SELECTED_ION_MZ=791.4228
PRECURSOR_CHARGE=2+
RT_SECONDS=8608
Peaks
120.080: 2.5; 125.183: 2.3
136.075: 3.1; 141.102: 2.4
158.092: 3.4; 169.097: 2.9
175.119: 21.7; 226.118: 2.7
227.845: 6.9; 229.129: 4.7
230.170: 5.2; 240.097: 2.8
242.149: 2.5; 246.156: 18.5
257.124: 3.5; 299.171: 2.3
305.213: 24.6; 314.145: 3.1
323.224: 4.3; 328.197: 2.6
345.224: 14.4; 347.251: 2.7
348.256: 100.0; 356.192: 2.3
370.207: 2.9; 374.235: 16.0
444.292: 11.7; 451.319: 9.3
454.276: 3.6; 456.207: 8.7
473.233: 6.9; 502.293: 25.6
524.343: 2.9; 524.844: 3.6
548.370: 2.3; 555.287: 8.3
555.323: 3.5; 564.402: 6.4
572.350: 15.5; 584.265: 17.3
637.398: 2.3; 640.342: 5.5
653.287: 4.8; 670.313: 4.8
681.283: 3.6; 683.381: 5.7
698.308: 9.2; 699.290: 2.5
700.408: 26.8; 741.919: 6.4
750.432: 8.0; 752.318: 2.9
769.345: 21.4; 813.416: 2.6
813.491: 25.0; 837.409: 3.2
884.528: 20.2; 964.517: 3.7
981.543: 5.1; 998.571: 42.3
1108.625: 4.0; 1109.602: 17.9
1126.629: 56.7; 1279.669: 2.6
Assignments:
y1 +R 175.119
y2 +A 246.156
y3 +V 345.224
y4 +V 444.292
y5 +Q 572.350
y6 +Q 700.408
y7 +L 813.491
y8 +A 884.528
y9 +N 998.571
y10 +Q 1126.629
b1 +(tmtpro)-C(triox) 456.207
b2 +Q 584.265
b3 +N 698.308
b4 +A 769.345
y1-17 158.092
y2-17 229.129
y3-17 328.197
y5-17 555.323
y6-17 683.381
y9-17 981.543
y10-17 1109.602
b3-17 681.283
b4-17 752.318
a3 670.313
int LQ 242.149
int QQ 257.124
int NAL 299.171
int QNA 314.145
int QQV 356.192
int LQQ 370.207
tag ion 305.213
Suggested sequence: (tmtpro)-C(triox)QNALQQVVAR
Match probability: 90%
Theoretical neutral mass: 1580.8265 Da; Explained intensity: 60%; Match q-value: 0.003; From protein: Glutamine--fructose-6-phosphate aminotransferase [isomerizing] 1 (GFPT1, Q06210); Observed mass: 1580.831 Da

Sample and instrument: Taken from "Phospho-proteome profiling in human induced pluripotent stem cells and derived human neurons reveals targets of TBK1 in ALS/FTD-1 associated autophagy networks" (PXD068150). The origin of the sample is Homo sapiens. Recorded for this sample: method: TMTpro 18-plex, Orbitrap HCD MS2. Protein digestion was performed with trypsin. The fragments were produced by HCD.